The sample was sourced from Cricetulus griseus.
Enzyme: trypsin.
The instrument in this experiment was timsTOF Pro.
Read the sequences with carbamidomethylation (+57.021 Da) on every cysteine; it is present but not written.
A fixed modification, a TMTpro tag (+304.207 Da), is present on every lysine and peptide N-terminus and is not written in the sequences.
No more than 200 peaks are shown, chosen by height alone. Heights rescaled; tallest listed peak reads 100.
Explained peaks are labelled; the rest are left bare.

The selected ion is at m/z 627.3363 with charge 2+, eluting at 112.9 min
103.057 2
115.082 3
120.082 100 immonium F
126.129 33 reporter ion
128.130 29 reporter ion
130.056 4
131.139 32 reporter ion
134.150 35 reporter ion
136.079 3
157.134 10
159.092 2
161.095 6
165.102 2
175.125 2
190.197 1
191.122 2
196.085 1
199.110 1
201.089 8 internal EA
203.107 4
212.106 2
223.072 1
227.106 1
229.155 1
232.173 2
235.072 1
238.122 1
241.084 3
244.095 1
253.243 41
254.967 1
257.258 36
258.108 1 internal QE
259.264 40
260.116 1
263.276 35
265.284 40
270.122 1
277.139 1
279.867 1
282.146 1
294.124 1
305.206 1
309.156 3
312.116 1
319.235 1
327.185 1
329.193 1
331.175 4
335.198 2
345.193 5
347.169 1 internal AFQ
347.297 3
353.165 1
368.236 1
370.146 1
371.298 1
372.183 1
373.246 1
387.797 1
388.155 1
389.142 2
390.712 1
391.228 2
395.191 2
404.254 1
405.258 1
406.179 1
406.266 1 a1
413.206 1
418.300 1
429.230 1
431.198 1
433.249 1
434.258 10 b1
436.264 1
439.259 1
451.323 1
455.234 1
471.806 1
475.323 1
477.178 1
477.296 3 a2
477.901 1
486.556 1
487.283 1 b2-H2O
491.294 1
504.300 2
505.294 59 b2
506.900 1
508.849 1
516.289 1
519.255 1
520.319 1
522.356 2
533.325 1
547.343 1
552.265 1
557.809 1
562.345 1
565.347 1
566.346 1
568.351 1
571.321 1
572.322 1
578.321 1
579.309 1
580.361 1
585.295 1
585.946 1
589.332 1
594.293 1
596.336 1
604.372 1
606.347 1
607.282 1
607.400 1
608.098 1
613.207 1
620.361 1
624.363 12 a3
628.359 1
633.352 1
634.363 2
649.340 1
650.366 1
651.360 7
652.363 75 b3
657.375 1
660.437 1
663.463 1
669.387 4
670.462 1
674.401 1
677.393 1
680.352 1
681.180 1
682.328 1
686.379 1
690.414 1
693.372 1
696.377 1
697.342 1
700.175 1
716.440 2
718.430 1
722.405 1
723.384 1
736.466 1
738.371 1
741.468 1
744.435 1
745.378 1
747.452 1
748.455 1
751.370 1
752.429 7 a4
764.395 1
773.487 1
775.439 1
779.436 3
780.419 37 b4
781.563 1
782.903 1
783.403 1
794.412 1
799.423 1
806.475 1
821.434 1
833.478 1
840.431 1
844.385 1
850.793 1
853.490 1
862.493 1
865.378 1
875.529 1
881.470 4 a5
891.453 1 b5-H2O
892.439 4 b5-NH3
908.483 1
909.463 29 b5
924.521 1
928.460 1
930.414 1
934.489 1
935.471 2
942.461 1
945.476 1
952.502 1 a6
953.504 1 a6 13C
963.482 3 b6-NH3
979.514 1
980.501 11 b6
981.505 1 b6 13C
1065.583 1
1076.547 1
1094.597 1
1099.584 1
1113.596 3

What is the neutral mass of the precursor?
1252.658 Da, i.e. (m/z − 1.00728) × 2.

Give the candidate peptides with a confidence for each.
EAFQEALAA
How sure: firm, 98%
Competing matches: none close